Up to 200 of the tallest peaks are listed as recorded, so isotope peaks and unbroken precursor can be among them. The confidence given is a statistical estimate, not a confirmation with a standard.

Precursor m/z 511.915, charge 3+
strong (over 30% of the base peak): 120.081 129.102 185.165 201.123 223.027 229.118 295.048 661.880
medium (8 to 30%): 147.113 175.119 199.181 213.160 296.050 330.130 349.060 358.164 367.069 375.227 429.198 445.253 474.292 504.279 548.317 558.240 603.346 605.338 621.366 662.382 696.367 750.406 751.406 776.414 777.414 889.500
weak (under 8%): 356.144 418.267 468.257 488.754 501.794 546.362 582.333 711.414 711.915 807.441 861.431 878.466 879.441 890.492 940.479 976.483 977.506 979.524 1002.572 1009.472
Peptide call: VEEAEPEEFVVEK
Certainty: 99%
Mods: none; Elemental formula: C68H104N14O26; Monoisotopic mass: 1532.7246 Da; Bonds covered: 10 of 12; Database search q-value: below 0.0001; Residues the ladder does not order: V1-E2, V11-E12
Fragment annotation: 201.12 a2 | 120.08 imm F | 129.10 y1-H2O | 229.12 b2 | 147.11 y1 | 375.23 y3 | 750.41 y6 | 621.37 y5 | 603.35 y5-H2O | 358.16 b3 | 429.20 b4 | 474.29 y4 | 558.24 b5 | 751.41 y6 isotope | 330.13 internal EEA | 356.14 internal EPE | 488.75 y8²⁺ | 879.44 y7 | 861.43 y7-H2O | 976.48 y8

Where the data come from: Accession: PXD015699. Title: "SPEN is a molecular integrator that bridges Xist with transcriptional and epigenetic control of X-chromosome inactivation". Organism(s): Mus musculus. Sample conditions: material: nuclear extract; extract: GFP-trap immunoprecipitate. Digest: trypsin. Note that the data were acquired on Q Exactive HF-X with HCD fragmentation.